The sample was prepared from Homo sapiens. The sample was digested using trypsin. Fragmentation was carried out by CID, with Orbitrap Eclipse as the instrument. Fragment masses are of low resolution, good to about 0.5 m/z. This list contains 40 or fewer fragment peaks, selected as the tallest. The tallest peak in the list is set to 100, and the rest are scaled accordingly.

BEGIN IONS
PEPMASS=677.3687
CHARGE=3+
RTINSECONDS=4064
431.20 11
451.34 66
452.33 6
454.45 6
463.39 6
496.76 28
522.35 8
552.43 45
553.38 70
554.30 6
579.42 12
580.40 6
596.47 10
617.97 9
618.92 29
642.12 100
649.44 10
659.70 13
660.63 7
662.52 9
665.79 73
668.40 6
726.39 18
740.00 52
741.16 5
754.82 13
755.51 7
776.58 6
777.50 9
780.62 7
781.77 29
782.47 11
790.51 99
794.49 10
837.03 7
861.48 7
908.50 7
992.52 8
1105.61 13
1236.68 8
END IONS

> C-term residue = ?
K, lysine.

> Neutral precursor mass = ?
Result 2029.084 Da; calc: (m/z − 1.00728) × 3.

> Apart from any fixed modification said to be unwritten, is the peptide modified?
Yes, modified as follows: a TMTpro tag on the N-terminus and a TMTpro tag on K12.

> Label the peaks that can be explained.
{"451.34": "y1+", "452.33": "y1+ M+1", "463.39": "y5++", "496.76": "b6++", "552.43": "y2+", "553.38": "b7++", "618.92": "b8++", "662.52": "y3-H2O+", "740.00": "b10++", "776.58": "y4-H2O+", "777.50": "y4-NH3+", "790.51": "b11++", "794.49": "y4+", "861.48": "b5+", "908.50": "y5-NH3+", "992.52": "b6+", "1105.61": "b7+", "1236.68": "b8+"}

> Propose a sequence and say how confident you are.
1. [+304.2071]-DIAQEMLMNQTK[+304.2071], 0.99

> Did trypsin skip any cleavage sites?
None present.

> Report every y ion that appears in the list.
y1, y2, y4 and y5.